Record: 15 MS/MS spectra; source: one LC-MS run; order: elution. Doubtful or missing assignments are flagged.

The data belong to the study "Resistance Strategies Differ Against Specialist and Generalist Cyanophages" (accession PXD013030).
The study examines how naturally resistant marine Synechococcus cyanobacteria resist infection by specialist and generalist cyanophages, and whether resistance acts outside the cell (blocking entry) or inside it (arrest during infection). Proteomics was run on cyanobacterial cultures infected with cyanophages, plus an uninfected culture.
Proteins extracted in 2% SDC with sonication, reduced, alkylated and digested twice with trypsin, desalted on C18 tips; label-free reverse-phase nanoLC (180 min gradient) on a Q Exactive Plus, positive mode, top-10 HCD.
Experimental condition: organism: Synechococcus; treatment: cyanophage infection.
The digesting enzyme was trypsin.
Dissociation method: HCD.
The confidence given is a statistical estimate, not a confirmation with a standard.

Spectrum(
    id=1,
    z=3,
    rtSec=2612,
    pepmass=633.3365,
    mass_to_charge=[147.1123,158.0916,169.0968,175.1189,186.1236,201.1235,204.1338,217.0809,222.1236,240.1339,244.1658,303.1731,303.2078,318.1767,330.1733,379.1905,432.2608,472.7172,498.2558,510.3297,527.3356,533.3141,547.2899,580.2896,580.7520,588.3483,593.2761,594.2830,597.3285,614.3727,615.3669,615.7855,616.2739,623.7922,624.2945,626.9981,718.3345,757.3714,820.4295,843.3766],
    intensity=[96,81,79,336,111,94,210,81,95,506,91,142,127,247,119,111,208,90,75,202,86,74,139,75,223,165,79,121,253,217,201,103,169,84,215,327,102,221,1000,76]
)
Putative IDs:
1. EKPATEVKKEPPASEEK picked at isotope +1, uncertain, 60%
Annotation: y1 = 147.1123, b3-H2O^2+ = 169.0968, b2-H2O = 240.1339, y7^2+ = 379.1905, internal PATEV = 498.2558, y15^3+ = 547.2899, precursor-H2O^3+ = 626.9981, y7 = 757.3714, y15^2+ = 820.4295

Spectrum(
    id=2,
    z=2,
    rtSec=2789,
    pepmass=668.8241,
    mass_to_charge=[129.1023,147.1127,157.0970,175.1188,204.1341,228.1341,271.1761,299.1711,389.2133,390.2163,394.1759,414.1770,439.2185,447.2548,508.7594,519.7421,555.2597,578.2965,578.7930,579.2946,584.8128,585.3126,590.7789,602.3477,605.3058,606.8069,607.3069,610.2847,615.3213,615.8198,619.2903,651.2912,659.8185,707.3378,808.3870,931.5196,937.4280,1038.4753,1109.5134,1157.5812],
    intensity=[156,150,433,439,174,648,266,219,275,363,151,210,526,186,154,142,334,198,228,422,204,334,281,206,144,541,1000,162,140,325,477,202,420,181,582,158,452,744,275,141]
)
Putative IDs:
1. VGAATETEMK[+57.0215]DK, uncertain, 50%
2. VGAATETEMKD[+57.0215]K, outside chance, 25%
Annotation for the leading candidate: a2 = 129.1023, y1 = 147.1127, b2 = 157.0970, b3 = 228.1341, a4 = 271.1761, b4 = 299.1711, y3 = 447.2548, y8^2+ = 519.7421, y9^2+ = 555.2597, y4 = 578.2965, y10^2+ = 590.7789, y11-H2O^2+ = 610.2847, y11^2+ = 619.2903, precursor-H2O^2+ = 659.8185, y5 = 707.3378, y6 = 808.3870, y7 = 937.4280, y8 = 1038.4753, y9 = 1109.5134

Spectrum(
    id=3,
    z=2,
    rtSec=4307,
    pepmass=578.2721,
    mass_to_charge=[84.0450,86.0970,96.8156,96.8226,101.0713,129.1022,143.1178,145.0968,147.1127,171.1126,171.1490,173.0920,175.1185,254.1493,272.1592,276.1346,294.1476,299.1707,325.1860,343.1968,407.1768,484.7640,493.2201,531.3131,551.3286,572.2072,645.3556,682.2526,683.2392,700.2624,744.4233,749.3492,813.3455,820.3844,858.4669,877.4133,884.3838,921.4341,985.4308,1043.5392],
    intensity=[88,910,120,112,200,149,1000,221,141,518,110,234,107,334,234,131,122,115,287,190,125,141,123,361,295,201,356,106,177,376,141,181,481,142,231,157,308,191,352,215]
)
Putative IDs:
1. GITALQM[+31.9898]DM[+15.9949]K, probable, 85%
Mass error: -1.3 ppm | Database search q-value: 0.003 | Stretches of unproven order: G1-I2, M7-D8
Annotation: Q-NH3 immonium = 84.0450, L/I immonium = 86.0970, Q immonium = 101.0713, y1-H2O = 129.1022, a2 = 143.1178, internal TA-CO = 145.0968, y1 = 147.1127, b2 = 171.1126, internal TA = 173.0920, b3-H2O = 254.1493, b3 = 272.1592, y2-H2O = 276.1346, y2 = 294.1476, b4-H2O = 325.1860, b4 = 343.1968, y6^2+ = 407.1768, y8^2+ = 493.2201, y4 = 572.2072, y5-H2O = 682.2526, y5-NH3 = 683.2392, y5 = 700.2624, y6-CH4SO = 749.3492, y6 = 813.3455, y7-CH4SO = 820.3844, y7 = 884.3838, y8-CH4SO = 921.4341, y8 = 985.4308

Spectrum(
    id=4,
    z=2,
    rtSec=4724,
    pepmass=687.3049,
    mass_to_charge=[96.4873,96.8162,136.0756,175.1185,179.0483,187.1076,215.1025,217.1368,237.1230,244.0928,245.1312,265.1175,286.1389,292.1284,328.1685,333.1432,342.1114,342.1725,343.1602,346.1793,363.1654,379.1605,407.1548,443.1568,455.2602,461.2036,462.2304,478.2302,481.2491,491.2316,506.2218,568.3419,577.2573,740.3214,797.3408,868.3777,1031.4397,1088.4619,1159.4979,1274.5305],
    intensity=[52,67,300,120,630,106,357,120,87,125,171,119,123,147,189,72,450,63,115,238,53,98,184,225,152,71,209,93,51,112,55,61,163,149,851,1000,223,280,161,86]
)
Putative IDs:
1. VDAGYAGYDSAER, secure, 99%
Mass error: +4.2 ppm | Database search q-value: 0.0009 | Stretches of unproven order: S10-E12
Annotation: Y immonium = 136.0756, y1 = 175.1185, a2 = 187.1076, b2 = 215.1025, internal DAG = 244.0928, b3 = 286.1389, internal AGY = 292.1284, b4 = 343.1602, internal AGYA = 363.1654, internal DAGY = 407.1548, y4 = 462.2304, a5 = 478.2302, b5 = 506.2218, b6 = 577.2573, y6 = 740.3214, b8 = 797.3408, y8 = 868.3777, y9 = 1031.4397, y10 = 1088.4619, y11 = 1159.4979, y12 = 1274.5305

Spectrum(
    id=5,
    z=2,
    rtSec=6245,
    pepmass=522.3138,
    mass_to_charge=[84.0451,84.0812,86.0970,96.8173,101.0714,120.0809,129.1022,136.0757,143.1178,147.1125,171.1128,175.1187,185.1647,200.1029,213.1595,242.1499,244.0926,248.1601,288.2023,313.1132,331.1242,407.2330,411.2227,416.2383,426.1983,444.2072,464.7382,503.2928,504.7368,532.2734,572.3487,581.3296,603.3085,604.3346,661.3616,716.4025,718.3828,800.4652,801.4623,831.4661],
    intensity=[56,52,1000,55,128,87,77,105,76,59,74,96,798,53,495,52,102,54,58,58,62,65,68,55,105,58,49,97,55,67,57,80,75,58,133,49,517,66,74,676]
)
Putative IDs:
1. LVLGGTGTLGR, secure, 99%
Mass error: -0.4 ppm | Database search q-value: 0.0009 | Stretches of unproven order: L1-V2, G7-G10
Annotation: L/I immonium = 86.0970, internal LG-CO = 143.1178, internal LG = 171.1128, y1 = 175.1187, a2 = 185.1647, b2 = 213.1595, y9-H2O^2+ = 407.2330, y9^2+ = 416.2383, y5 = 503.2928, y6 = 604.3346, y7 = 661.3616, y8 = 718.3828, y9 = 831.4661

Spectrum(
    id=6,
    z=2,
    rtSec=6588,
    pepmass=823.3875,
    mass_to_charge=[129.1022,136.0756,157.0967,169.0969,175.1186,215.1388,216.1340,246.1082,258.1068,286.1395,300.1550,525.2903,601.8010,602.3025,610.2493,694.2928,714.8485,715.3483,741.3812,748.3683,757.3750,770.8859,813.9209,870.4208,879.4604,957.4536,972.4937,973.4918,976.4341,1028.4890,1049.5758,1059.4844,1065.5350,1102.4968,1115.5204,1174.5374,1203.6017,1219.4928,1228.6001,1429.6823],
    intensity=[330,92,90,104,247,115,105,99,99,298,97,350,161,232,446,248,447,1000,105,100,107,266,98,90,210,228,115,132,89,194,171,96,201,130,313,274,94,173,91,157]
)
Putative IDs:
1. ITQEPE[+57.0215]EGDGLWSK, outside chance, 15%
2. ITQEPEE[+57.0215]GDGLWSK, outside chance, 10%
3. ITQEPEEGD[+57.0215]GLWSK, outside chance, 10%
Annotation for the leading candidate: y1-H2O = 129.1022, b2 = 215.1388, y2-H2O = 216.1340, y9-H2O = 1059.4844, y10 = 1174.5374

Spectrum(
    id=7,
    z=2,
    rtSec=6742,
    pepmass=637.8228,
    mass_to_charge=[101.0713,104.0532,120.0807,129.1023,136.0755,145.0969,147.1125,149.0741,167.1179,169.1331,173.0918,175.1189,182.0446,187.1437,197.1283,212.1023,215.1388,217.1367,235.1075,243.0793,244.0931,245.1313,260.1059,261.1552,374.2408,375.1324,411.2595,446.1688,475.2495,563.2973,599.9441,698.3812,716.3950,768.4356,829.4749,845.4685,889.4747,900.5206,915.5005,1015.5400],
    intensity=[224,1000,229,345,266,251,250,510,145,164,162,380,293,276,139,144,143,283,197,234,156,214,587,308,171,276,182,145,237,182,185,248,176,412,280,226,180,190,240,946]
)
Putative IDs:
1. MQDAIT[+27.9949]NVINK, probable, 85%
Mass error: -2.0 ppm | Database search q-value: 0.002 | Stretches of unproven order: M1-Q2, T6-V8
Annotation: Q immonium = 101.0713, M immonium = 104.0532, y1-H2O = 129.1023, y1 = 147.1125, b2-NH3 = 243.0793, internal QD = 244.0931, b2 = 260.1059, y2 = 261.1552, y3 = 374.2408, b3 = 375.1324, b4 = 446.1688, y10-H2O^2+ = 563.2973, y6-H2O = 698.3812, y6 = 716.3950, y7 = 829.4749, y8 = 900.5206, y9 = 1015.5400

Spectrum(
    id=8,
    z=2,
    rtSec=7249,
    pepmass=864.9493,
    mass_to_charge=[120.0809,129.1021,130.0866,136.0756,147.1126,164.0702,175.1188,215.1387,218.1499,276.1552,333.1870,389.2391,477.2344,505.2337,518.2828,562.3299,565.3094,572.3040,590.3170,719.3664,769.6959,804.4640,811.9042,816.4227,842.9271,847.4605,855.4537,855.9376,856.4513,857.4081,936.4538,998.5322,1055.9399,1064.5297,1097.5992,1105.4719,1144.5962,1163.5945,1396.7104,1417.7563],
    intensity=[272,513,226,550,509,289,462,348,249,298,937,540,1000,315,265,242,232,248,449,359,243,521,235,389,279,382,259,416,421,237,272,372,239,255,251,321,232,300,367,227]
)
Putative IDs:
1. VQSHLVETVGGMETIK picked at isotope +1, uncertain, 60%
Annotation: y1-H2O = 129.1021, y1-NH3 = 130.0866, y1 = 147.1126, b5 = 565.3094, y8-H2O = 816.4227, precursor-H2O^2+ = 855.4537, precursor-NH3^2+ = 855.9376, y10 = 1064.5297, y11 = 1163.5945, y13-NH3 = 1396.7104

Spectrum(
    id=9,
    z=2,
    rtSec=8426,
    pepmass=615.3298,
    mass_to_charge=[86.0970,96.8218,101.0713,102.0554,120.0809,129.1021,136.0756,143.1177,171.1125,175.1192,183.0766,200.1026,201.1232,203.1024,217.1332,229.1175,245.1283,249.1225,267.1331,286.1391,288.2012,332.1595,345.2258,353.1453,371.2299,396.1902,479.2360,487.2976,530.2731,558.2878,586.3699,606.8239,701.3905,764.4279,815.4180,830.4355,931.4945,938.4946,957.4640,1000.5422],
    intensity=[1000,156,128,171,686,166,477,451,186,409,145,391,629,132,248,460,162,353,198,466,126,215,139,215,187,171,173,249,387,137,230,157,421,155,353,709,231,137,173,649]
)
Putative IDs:
1. VEGIEDVAAGLR picked at isotope +1, secure, 99%
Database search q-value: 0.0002 | Stretches of unproven order: V1-E2
Annotation: L/I immonium = 86.0970, E immonium = 102.0554, internal GI-CO = 143.1177, internal GI = 171.1125, y1 = 175.1192, internal AAG = 200.1026, a2 = 201.1232, b2 = 229.1175, b3 = 286.1391, y2 = 288.2012, y3 = 345.2258, y5 = 487.2976, y6 = 586.3699, y7 = 701.3905, y8 = 830.4355, y10 = 1000.5422

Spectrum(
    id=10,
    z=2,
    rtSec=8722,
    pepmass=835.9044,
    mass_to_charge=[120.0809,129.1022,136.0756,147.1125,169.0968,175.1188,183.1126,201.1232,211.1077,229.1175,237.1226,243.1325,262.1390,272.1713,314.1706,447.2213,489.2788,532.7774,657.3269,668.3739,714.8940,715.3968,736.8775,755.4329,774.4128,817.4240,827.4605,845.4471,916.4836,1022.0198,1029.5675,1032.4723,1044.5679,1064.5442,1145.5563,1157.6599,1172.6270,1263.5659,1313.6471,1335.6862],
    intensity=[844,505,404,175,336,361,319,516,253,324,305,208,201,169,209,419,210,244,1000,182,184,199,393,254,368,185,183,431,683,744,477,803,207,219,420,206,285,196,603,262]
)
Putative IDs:
1. EVEPALGNGN[-17.0265]FLGQKD, outside chance, 20%
2. EVEPALGN[-17.0265]GNFLGQKD, outside chance, 20%
Annotation for the leading candidate: F immonium = 120.0809, a2 = 201.1232, b2-H2O = 211.1077, b2 = 229.1175, y2 = 262.1390, y4 = 447.2213, y13^2+ = 657.3269, y10 = 1032.4723, y11 = 1145.5563, y13 = 1313.6471

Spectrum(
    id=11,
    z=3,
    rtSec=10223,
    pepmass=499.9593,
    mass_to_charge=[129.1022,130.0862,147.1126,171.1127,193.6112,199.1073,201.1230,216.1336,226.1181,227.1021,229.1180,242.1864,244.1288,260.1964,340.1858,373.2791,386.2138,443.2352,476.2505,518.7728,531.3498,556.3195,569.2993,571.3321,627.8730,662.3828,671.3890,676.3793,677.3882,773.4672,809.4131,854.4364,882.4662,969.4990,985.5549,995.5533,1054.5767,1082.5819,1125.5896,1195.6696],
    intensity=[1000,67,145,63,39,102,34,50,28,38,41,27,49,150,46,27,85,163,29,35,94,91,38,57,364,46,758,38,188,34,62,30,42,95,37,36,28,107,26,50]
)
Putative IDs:
1. [+57.0215]-VSIRPDEISAILK, favoured, 80%
Annotation: a1 = 129.1022, y1-NH3 = 130.0862, y1 = 147.1126, internal SI = 201.1230, a2 = 216.1336, b2-H2O = 226.1181, y2-H2O = 242.1864, b2 = 244.1288, y2 = 260.1964, y3 = 373.2791, b9-H2O^2+ = 518.7728, y5 = 531.3498, y10^2+ = 571.3321, y11^2+ = 627.8730, y12-H2O^2+ = 662.3828, y12^2+ = 671.3890, b12^2+ = 676.3793, b7 = 854.4364, y9 = 985.5549, b10 = 1125.5896

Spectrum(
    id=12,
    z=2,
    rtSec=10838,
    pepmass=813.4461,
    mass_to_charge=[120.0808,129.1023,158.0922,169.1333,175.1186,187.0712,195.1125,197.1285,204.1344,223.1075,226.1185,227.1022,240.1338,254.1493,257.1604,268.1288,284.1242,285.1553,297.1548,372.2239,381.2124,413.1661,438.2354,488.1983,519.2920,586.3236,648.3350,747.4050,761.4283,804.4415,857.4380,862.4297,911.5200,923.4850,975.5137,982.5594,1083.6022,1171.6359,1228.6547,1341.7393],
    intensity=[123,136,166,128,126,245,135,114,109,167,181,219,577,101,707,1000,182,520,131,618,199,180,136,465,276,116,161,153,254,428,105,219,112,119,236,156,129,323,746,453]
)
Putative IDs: none found

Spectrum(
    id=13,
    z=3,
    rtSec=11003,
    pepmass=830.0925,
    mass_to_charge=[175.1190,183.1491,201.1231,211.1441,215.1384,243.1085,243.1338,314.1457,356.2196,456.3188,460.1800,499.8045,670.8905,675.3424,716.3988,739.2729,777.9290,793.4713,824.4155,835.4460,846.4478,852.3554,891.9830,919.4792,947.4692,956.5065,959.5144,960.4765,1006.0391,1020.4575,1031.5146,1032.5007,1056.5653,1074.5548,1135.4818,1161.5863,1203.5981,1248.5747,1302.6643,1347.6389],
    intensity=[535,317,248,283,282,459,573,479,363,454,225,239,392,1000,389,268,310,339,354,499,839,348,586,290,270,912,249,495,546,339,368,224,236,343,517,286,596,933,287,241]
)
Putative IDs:
1. FN[+0.9840]GGTVEIDVDLNDVRPVGETLK, probable, 85%
Mass error: +2.6 ppm | Stretches of unproven order: F1-G4, V10-D14, V15-K23
Annotation: b5-H2O = 460.1800, y9^2+ = 499.8045, y14^2+ = 777.9290, precursor-NH3^3+ = 824.4155, y15^2+ = 835.4460, y16^2+ = 891.9830, y17^2+ = 956.5065, y18^2+ = 1006.0391, y19^2+ = 1056.5653

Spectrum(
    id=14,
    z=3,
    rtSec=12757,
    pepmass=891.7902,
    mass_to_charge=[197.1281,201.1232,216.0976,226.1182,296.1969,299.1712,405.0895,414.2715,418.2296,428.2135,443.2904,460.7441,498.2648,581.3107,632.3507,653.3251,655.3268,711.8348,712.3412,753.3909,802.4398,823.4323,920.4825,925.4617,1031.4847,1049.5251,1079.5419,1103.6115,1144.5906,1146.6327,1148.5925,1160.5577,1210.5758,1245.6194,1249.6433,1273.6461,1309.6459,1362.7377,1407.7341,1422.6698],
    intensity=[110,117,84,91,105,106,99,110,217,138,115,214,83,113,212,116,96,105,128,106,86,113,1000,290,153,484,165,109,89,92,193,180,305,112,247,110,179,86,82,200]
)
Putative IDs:
1. LGEQPASLEPGMVLTVEPGLYISDR picked at isotope +2, probable, 90%
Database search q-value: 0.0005 | Stretches of unproven order: L1-Q4, P5-E9, P10-G11, G19-L20, Y21-R25
Annotation: internal SL = 201.1232, internal QP = 226.1182, b4 = 428.2135, y8^2+ = 460.7441, y5 = 653.3251, y7 = 823.4323, y8 = 920.4825, b9 = 925.4617, y9 = 1049.5251, b11 = 1079.5419, y10 = 1148.5925, b12 = 1210.5758, y11 = 1249.6433, b13 = 1309.6459

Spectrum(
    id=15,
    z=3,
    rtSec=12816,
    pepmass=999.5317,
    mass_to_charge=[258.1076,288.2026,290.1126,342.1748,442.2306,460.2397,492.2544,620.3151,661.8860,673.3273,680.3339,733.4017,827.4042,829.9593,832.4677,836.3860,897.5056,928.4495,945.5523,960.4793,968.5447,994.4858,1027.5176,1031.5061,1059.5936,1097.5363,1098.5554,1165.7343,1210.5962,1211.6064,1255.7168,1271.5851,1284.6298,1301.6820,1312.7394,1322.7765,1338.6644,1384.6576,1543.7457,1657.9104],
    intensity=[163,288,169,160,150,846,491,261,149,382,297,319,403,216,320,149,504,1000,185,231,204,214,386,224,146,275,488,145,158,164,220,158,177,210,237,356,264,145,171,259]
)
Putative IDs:
1. ALEGAAQQN[+0.9840]GGVLQPFTGPVNLVIQPGYR picked at isotope +1, favoured, 80%
Annotation: internal EGA = 258.1076, b5 = 442.2306, y4 = 492.2544, y5 = 620.3151, y6 = 733.4017, y7 = 832.4677, y8 = 945.5523, y9 = 1059.5936, b13 = 1210.5962, b13 isotope = 1211.6064, y11 = 1255.7168, y12 = 1312.7394, b14 = 1338.6644, y15 = 1657.9104